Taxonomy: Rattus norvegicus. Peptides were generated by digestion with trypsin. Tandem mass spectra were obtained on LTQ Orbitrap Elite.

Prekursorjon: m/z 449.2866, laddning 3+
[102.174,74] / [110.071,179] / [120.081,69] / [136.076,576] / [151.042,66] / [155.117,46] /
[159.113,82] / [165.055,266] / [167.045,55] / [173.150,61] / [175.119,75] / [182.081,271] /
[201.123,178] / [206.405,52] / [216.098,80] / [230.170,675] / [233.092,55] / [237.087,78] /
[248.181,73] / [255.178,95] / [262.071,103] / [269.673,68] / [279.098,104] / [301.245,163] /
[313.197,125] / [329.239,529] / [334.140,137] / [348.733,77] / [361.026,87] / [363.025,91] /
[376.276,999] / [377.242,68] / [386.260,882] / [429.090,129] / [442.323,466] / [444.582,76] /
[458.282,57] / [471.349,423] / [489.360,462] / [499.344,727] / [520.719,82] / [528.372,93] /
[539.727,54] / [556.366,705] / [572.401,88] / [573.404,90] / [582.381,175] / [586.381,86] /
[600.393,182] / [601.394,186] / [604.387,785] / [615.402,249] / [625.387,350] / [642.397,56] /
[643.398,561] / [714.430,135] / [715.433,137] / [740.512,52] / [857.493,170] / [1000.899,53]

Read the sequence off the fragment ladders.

At charge 3+, a precursor m/z of 449.2866 gives a neutral mass of 1344.838 Da.

From the C-terminus, the y series, with water plus one proton (19.018) as its origin:
y1 376.276: +357.258 = K(+229.16)
y2 489.360: +113.084 = L/I
y3 604.387: +115.027 = D
How far from the last y ion to MH+? 741.46 = unidentified residues

b-ion ladder, read starting at the N-terminus, from a single proton (1.007):
b1 329.239: +328.232 = V with the terminal +229.16
b2 442.323: +113.084 = L/I
b3 556.366: +114.043 = N
b4 643.398: +87.032 = S
b6 857.493: +214.095 = perhaps D + V (order unknown)
Gap between the last b ion and the whole peptide (MH+, less water): 470.34 = perhaps K(+229.16) + L/I (order unknown)

The complement of y 604.387 lies 99.07 from b 643.398: V

matched_peptide = (+229.16)-VINSVDIK(+229.16); calculated_mass = 1344.838 Da. The masses do not tell L from I, so that choice is not read from the ladders.

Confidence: 0.99
Peaks accounted for:
  376.276 y1
  604.387 y3
  556.366 b3
  230.170 cleaved tag
  643.398 b4
  329.239 b1
  442.323 b2
  489.360 y2
  471.349 y2-H2O
  625.387 b4-H2O
  615.402 a4
  857.493 b6
  301.245 a1
  528.372 a3
  586.381 y3-H2O